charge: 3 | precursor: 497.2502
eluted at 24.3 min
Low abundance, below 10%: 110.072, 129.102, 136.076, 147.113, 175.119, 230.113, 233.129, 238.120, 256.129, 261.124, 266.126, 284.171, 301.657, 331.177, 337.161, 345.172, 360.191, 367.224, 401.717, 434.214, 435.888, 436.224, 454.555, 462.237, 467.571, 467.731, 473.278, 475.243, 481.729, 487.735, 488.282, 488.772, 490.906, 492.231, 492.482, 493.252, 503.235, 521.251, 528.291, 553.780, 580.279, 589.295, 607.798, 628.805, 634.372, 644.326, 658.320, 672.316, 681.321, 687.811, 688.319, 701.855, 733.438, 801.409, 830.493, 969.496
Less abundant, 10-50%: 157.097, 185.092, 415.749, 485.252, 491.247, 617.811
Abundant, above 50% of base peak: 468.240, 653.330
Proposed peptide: SPAGAHPALC(cam)PFHK
Match confidence: almost certain
Lower-ranked matches: none
Modified residues: carbamidomethylation on C10 | Elemental formula: C67H100N20O17S | Mass error: -0.6 ppm | Cleavages seen: 11 of 13
Peaks accounted for:
- y1 +K, 147.113
- y2 +H, 284.171
- y4 +PF, 528.291
- y5 +C(cam), 688.319
- y6 +L, 801.409
- y8 +PA, 969.496
- y8++, 485.252
- y9++ +H, 553.780
- y10++ +A, 589.295
- y11++ +G, 617.811
- y12++ +A, 653.330
- y12+++, 435.888
- y13++ +P, 701.855
- y13+++, 468.240
- b2 +SP, 185.092
- b3 +A, 256.129
- b6 +GAH, 521.251
- b6++, 261.124
- b8++ +PA, 345.172
- b9++ +L, 401.717
- b10++ +C(cam), 481.729
- b13++ +PFH, 672.316
- y1-H2O, 129.102
- b3-H2O, 238.120
- b6-H2O, 503.235
- a2, 157.097
- a6, 493.252
- precursor-H2O+++, 491.247
- GAH internal, 266.126
- AGAH internal, 337.161
- PAGAH internal, 434.214
- imm(H), 110.072
- y12+++ isotope, 436.224
Probable co-eluting peptide: YPVIMSKR/2 at m/z 497.28, with y1 175.119, b3 360.191, b4 473.278, y5 634.372, y6 733.438, y7 830.493

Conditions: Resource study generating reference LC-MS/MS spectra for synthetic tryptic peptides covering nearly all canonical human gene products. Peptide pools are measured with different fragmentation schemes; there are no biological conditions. Recorded for this sample: run type: standard. The spectra were recorded with HCD fragmentation. Origin: chemical peptide synthesis.